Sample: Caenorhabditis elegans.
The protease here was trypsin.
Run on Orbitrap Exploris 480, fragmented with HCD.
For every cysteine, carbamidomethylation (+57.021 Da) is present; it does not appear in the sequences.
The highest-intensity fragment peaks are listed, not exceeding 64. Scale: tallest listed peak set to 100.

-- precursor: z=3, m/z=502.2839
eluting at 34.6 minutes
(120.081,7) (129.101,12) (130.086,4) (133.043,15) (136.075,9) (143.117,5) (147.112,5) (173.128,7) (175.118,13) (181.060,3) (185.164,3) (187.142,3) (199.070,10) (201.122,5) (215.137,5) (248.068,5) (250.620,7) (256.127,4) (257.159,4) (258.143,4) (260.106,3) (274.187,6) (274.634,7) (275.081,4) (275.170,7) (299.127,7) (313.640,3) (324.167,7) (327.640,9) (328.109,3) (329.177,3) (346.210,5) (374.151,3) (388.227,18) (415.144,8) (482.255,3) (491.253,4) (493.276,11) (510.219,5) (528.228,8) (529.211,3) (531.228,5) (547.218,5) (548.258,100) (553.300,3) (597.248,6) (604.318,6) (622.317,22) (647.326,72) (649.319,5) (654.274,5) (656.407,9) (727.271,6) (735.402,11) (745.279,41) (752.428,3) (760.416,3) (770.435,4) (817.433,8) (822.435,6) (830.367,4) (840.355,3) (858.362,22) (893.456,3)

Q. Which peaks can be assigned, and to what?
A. y1 (147.112), y2 (275.170), y3 (346.210), y4 (493.276), y5 (622.317), y6 (735.402), y7 (822.435), y8 (893.456), b7 (770.435), y1-H2O (129.101), y1-NH3 (130.086), y2-H2O (257.159), y2-NH3 (258.143), y3-NH3 (329.177), b7-H2O (752.428), immonium F (120.081)

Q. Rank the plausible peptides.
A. IKELQASIEFAQK - confident, 99%